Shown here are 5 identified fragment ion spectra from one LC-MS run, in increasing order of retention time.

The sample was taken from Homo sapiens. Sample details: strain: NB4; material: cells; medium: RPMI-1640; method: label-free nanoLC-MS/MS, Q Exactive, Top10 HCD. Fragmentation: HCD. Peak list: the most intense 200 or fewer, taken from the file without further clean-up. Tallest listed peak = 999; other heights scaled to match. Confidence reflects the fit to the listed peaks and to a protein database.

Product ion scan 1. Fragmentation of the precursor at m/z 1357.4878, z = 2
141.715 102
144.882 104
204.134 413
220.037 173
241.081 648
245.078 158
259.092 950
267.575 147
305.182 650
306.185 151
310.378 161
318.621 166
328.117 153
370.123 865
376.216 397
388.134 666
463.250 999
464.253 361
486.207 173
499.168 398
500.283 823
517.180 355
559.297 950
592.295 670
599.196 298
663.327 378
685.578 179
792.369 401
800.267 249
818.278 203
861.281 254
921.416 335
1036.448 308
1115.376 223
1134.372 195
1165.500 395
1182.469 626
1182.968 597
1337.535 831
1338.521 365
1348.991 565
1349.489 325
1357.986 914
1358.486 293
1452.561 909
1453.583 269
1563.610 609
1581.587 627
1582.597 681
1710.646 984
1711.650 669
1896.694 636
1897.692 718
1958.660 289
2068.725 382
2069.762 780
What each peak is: [(204.134, "y2 +GK"), (305.182, "y3 +T"), (376.216, "y4 +A"), (463.250, "y5 +S"), (592.295, "y6 +E"), (663.327, "y7 +A"), (792.369, "y8 +E"), (921.416, "y9 +E"), (1036.448, "y10 +D"), (1165.500, "y11 +E"), (1337.535, "y13 +GD"), (1452.561, "y14 +D"), (1581.587, "y15 +E"), (1710.646, "y16 +E"), (1896.694, "y18 +GE"), (2068.725, "y20 +GD"), (259.092, "b2 +EE"), (388.134, "b3 +E"), (517.180, "b4 +E"), (818.278, "b7 +EGD"), (1563.610, "y15-H2O"), (241.081, "b2-H2O"), (370.123, "b3-H2O"), (499.168, "b4-H2O"), (800.267, "b7-H2O"), (1115.376, "b10-H2O"), (1348.991, "p-NH3++"), (245.078, "internal-ED"), (306.185, "y3 13C"), (464.253, "y5 13C"), (1349.489, "p-NH3++ 13C"), (1582.597, "y15 13C"), (1711.650, "y16 13C"), (1897.692, "y18 13C")]
Possible peptides:
1) EEEEEGDGEEEDGDEDEEAESATGK (0.99)

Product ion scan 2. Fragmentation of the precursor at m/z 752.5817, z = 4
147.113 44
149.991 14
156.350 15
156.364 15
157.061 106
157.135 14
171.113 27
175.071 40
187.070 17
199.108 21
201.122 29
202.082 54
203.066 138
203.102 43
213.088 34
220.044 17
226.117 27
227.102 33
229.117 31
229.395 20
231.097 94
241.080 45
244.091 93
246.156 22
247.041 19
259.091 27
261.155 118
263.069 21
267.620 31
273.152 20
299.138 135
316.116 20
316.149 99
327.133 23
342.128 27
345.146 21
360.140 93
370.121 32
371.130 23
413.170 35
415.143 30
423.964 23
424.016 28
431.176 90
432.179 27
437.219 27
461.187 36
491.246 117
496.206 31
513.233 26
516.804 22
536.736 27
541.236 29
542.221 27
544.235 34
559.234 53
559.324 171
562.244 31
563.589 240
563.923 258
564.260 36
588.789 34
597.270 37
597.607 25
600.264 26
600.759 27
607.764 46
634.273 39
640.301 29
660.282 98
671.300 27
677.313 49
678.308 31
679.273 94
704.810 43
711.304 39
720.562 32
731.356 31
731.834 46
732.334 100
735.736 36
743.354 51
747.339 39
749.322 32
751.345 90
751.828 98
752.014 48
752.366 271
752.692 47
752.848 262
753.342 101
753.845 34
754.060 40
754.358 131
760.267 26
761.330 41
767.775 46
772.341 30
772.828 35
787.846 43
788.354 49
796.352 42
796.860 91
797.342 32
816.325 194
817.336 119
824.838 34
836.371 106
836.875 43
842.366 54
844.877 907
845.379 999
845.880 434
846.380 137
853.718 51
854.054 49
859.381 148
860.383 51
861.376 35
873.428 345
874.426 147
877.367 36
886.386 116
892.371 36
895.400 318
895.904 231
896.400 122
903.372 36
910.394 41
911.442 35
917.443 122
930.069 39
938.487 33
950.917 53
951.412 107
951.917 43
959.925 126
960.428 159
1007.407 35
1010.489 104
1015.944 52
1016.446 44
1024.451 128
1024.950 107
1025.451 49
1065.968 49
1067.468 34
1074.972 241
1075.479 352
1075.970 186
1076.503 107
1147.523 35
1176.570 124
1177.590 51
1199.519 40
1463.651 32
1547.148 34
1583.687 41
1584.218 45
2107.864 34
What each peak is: [(147.113, "y1 +K"), (261.155, "y2 +N"), (491.246, "y4 +TE"), (677.313, "y6 +AD"), (873.428, "y8 +PV"), (437.219, "y8++"), (1010.489, "y9 +H"), (731.834, "y13++"), (796.352, "y14++ +E"), (844.877, "y15++ +P"), (563.589, "y15+++"), (895.400, "y16++ +T"), (597.270, "y16+++"), (959.925, "y17++ +E"), (1024.451, "y18++ +E"), (1074.972, "y19++ +T"), (203.066, "b2 +SD"), (316.149, "b3 +L"), (431.176, "b4 +D"), (559.234, "b5 +Q"), (859.381, "b8 +SNV"), (660.282, "y6-NH3"), (787.846, "y14-NH3++"), (836.371, "y15-NH3++"), (886.386, "y16-H2O++"), (950.917, "y17-H2O++"), (951.412, "y17-NH3++"), (1015.944, "y18-NH3++"), (1065.968, "y19-H2O++"), (413.170, "b4-H2O"), (175.071, "a2"), (171.113, "internal-VA"), (187.070, "internal-EG"), (199.108, "internal-TP"), (201.122, "internal-VT"), (202.082, "internal-SN"), (203.102, "internal-TE-CO"), (213.088, "internal-TE-H2O"), (227.102, "internal-PE"), (229.117, "internal-DL"), (231.097, "internal-TE"), (241.080, "internal-EE-H2O"), (244.091, "internal-DQ"), (259.091, "internal-EE"), (316.116, "internal-EGE"), (342.128, "internal-TEE-H2O"), (360.140, "internal-TEE"), (461.187, "internal-TEET"), (432.179, "b4 13C"), (563.923, "y15+++ 13C"), (564.260, "y15+++ 13C2"), (597.607, "y16+++ 13C"), (788.354, "y14-NH3++ 13C"), (836.875, "y15-NH3++ 13C"), (845.379, "y15++ 13C"), (845.880, "y15++ 13C2"), (846.380, "y15++ 13C3"), (860.383, "b8 13C"), (874.426, "y8 13C"), (895.904, "y16++ 13C"), (896.400, "y16++ 13C2"), (951.917, "y17-NH3++ 13C"), (960.428, "y17++ 13C"), (1016.446, "y18-NH3++ 13C"), (1024.950, "y18++ 13C"), (1025.451, "y18++ 13C2"), (1075.479, "y19++ 13C")]
Possible peptides:
1) SDLDQSNVTEETPEGEEHHPVADTENK (0.99)

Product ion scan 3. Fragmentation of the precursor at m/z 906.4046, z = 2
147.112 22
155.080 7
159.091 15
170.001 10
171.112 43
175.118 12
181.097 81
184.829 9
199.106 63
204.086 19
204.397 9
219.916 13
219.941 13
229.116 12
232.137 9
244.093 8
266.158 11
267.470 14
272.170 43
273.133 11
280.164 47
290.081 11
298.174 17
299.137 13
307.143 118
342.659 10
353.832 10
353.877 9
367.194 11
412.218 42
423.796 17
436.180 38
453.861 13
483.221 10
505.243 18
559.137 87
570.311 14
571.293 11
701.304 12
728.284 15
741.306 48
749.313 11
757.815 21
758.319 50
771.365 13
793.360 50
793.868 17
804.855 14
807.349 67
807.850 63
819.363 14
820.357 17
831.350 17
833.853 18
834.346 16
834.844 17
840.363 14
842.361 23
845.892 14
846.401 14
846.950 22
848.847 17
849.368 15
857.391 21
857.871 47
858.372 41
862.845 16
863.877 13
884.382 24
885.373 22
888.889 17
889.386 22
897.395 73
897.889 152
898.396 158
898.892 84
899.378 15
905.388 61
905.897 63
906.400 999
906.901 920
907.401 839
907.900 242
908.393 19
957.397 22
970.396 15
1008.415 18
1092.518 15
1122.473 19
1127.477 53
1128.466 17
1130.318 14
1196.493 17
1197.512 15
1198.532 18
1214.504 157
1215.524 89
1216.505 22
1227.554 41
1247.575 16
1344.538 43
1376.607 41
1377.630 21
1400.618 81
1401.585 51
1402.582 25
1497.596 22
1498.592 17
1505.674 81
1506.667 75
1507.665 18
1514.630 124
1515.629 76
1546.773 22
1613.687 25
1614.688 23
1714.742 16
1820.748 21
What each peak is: [(147.112, "y1 +K"), (307.143, "y2 +C(+57.02)"), (436.180, "y3 +E"), (728.284, "y5 +YE"), (884.382, "y6 +R"), (1127.477, "y8 +NE"), (1214.504, "y9 +S"), (1514.630, "y11 +NW"), (757.815, "y11++"), (1613.687, "y12 +V"), (807.349, "y12++"), (1714.742, "y13 +T"), (857.871, "y13++"), (199.106, "b2 +PT"), (298.174, "b3 +V"), (412.218, "b4 +N"), (1247.575, "b10"), (1376.607, "b11 +E"), (1505.674, "b12 +E"), (1196.493, "y9-H2O"), (1497.596, "y11-NH3"), (749.313, "y11-NH3++"), (849.368, "y13-NH3++"), (181.097, "b2-H2O"), (280.164, "b3-H2O"), (171.112, "a2"), (897.395, "p-H2O++"), (897.889, "p-NH3++"), (906.400, "p++"), (244.093, "internal-NE"), (290.081, "internal-EC(+57.02)"), (159.091, "imm. W"), (807.850, "y12++ 13C"), (858.372, "y13++ 13C"), (898.396, "p-NH3++ 13C"), (898.892, "p-NH3++ 13C2"), (906.901, "p++ 13C"), (907.401, "p++ 13C2"), (907.900, "p++ 13C3"), (1498.592, "y11-NH3 13C"), (1506.667, "b12 13C"), (1507.665, "b12 13C2"), (1515.629, "y11 13C"), (1614.688, "y12 13C")]
Possible peptides:
1) PTVNWSNERYEEC(+57.02)K (0.99)

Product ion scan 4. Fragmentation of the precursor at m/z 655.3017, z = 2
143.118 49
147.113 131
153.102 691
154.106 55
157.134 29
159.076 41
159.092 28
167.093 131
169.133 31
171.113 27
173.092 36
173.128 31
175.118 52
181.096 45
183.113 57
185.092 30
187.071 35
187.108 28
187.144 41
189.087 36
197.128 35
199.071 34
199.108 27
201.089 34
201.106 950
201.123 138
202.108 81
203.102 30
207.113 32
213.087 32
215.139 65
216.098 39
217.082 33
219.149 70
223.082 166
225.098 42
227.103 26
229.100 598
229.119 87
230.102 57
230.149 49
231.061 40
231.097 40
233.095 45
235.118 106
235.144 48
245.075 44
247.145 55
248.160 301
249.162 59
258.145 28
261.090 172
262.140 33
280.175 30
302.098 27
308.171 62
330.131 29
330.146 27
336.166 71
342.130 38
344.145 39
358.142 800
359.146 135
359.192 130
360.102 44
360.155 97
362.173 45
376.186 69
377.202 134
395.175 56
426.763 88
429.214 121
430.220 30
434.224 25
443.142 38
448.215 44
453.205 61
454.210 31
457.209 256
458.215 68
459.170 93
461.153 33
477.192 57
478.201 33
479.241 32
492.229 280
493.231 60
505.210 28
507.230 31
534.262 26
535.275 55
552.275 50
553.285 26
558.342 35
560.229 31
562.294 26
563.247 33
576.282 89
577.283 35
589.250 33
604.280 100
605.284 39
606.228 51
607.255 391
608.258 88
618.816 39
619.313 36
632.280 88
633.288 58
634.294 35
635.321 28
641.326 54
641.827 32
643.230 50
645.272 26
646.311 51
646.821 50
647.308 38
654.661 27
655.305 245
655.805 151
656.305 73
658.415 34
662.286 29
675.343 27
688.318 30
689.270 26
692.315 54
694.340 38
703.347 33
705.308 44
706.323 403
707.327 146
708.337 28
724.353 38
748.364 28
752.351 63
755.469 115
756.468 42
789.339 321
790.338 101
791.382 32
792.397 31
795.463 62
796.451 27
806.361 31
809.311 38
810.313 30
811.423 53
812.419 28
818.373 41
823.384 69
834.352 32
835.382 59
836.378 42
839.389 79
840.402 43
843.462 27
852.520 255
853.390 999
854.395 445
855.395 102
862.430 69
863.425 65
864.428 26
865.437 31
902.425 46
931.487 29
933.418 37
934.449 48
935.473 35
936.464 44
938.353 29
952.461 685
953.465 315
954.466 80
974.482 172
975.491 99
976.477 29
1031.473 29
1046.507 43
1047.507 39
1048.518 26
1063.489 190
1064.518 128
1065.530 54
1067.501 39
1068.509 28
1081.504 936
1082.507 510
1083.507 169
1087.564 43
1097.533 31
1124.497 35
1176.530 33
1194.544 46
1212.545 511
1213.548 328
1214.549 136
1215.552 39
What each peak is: [(147.113, "y1 +K"), (248.160, "y2 +T"), (377.202, "y3 +E"), (492.229, "y4 +D"), (607.255, "y5 +D"), (706.323, "y6 +V"), (853.390, "y7 +F"), (952.461, "y8 +V"), (1081.504, "y9 +E"), (1212.545, "y10 +M"), (229.100, "b2 +PM"), (358.142, "b3 +E"), (457.209, "b4 +V"), (604.280, "b5 +F"), (703.347, "b6 +V"), (818.373, "b7 +D"), (230.149, "y2-H2O"), (359.192, "y3-H2O"), (589.250, "y5-H2O"), (688.318, "y6-H2O"), (835.382, "y7-H2O"), (934.449, "y8-H2O"), (1063.489, "y9-H2O"), (1194.544, "y10-H2O"), (201.106, "a2"), (330.146, "a3"), (429.214, "a4"), (576.282, "a5"), (655.305, "p++"), (201.123, "internal-EV-CO"), (203.102, "internal-ET-CO"), (213.087, "internal-ET-H2O"), (217.082, "internal-DE-CO"), (219.149, "internal-VF-CO"), (229.119, "internal-EV"), (231.061, "internal-DD"), (231.097, "internal-ET"), (233.095, "internal-ME-CO"), (245.075, "internal-DE"), (247.145, "internal-VF"), (261.090, "internal-ME"), (330.131, "internal-VDD"), (360.102, "internal-DDE"), (360.155, "internal-MEV"), (362.173, "internal-FVD"), (376.186, "internal-EVF"), (459.170, "internal-VDDE"), (461.153, "internal-DDET"), (507.230, "internal-MEVF"), (202.108, "a2 13C"), (230.102, "b2 13C"), (249.162, "y2 13C"), (359.146, "b3 13C"), (430.220, "a4 13C"), (458.215, "b4 13C"), (493.231, "y4 13C"), (577.283, "a5 13C"), (605.284, "b5 13C"), (608.258, "y5 13C"), (655.805, "p++ 13C"), (656.305, "p++ 13C2"), (707.327, "y6 13C"), (836.378, "y7-H2O 13C"), (854.395, "y7 13C"), (855.395, "y7 13C2"), (953.465, "y8 13C"), (954.466, "y8 13C2"), (1082.507, "y9 13C"), (1083.507, "y9 13C2"), (1213.548, "y10 13C"), (1214.549, "y10 13C2"), (1215.552, "y10 13C3")]
Possible peptides:
1) PMEVFVDDETK (0.99)

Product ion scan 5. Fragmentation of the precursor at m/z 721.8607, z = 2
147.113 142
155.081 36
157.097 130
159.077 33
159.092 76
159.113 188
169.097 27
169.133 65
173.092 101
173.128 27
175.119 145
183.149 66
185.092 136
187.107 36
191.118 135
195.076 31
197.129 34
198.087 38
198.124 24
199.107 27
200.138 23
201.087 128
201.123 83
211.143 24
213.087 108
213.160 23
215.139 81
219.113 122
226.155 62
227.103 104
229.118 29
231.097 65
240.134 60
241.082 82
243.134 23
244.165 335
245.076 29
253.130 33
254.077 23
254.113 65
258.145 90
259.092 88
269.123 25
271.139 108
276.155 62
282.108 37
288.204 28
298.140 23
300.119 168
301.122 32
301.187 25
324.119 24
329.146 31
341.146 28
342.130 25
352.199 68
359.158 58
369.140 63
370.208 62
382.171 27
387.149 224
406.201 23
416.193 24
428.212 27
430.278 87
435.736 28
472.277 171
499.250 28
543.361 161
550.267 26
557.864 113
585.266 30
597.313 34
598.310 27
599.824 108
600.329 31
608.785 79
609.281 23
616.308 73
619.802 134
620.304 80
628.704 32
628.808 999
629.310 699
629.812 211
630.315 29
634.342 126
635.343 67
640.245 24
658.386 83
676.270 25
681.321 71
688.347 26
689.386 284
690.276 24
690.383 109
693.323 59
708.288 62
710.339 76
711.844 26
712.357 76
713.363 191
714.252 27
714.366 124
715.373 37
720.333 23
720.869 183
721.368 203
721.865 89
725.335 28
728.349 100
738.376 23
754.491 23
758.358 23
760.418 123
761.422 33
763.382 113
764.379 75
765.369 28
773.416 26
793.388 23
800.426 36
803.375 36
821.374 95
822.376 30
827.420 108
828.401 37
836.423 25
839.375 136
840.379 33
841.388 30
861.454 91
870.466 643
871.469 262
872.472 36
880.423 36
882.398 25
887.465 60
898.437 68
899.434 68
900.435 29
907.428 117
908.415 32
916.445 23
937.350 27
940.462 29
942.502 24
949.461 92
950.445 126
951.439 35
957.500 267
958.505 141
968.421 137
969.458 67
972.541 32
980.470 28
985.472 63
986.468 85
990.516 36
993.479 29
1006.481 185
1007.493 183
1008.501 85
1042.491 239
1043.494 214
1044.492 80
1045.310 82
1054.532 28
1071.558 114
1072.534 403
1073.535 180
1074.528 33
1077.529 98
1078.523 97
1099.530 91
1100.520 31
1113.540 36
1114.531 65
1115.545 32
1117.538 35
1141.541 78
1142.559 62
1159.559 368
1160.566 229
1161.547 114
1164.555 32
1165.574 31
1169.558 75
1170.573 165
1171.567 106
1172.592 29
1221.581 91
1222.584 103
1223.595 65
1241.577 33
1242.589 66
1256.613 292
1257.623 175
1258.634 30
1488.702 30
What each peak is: [(175.119, "y1 +R"), (288.204, "y2 +L"), (430.278, "y4 +AA"), (543.361, "y5 +I"), (658.386, "y6 +D"), (773.416, "y7 +D"), (870.466, "y8 +P"), (435.736, "y8++"), (957.500, "y9 +S"), (1072.534, "y10 +D"), (1159.559, "y11 +S"), (1256.613, "y12 +P"), (628.808, "y12++"), (187.107, "b2 +SV"), (1141.541, "y11-H2O"), (619.802, "y12-H2O++"), (169.097, "b2-H2O"), (159.113, "a2"), (282.108, "internal-PSD-H2O"), (300.119, "internal-PSD"), (387.149, "internal-PSDS"), (301.122, "internal-PSD 13C"), (620.304, "y12-H2O++ 13C"), (629.310, "y12++ 13C"), (629.812, "y12++ 13C2"), (630.315, "y12++ 13C3"), (871.469, "y8 13C"), (872.472, "y8 13C2"), (958.505, "y9 13C"), (1073.535, "y10 13C"), (1160.566, "y11 13C"), (1257.623, "y12 13C"), (1258.634, "y12 13C2")]
Possible peptides:
1) SVPSDSPDDIAALR (0.99)